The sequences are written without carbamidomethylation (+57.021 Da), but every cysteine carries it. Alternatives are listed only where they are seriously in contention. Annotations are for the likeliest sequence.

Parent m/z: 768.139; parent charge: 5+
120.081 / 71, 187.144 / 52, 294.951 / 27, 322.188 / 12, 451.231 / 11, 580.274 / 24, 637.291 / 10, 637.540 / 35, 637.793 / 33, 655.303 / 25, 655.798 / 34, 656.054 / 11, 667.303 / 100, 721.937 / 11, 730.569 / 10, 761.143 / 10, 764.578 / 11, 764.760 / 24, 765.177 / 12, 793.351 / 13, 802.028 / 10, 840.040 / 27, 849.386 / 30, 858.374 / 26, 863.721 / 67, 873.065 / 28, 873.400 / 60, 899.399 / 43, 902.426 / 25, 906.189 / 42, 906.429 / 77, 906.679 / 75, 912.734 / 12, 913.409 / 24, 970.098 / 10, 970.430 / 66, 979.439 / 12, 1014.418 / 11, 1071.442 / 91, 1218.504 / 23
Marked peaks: 120.08 -> immonium F, 322.19 -> y2, 451.23 -> y3, 580.27 -> y4, 667.30 -> y5, 849.39 -> b7-NH3, 899.40 -> y7, 1014.42 -> y8, 1071.44 -> y9, 1218.50 -> y10
Peptide: MIELHNQEYREGKHSFTMAMNAFGDMTSEEFR (confidence 0.90)
Modifications: none
Calculated mass: 3835.6851 Da
Explained intensity: 32%
Protein: Procathepsin L (CTSL, P07711)
Location: 58-89
Precursor neutral mass: 3835.659 Da
Residues the ladder does not order: M1-A22, M26-T27, F31-R32

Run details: In terms of species, the sample is from Homo sapiens. enzyme=trypsin. Fragmentation used: HCD.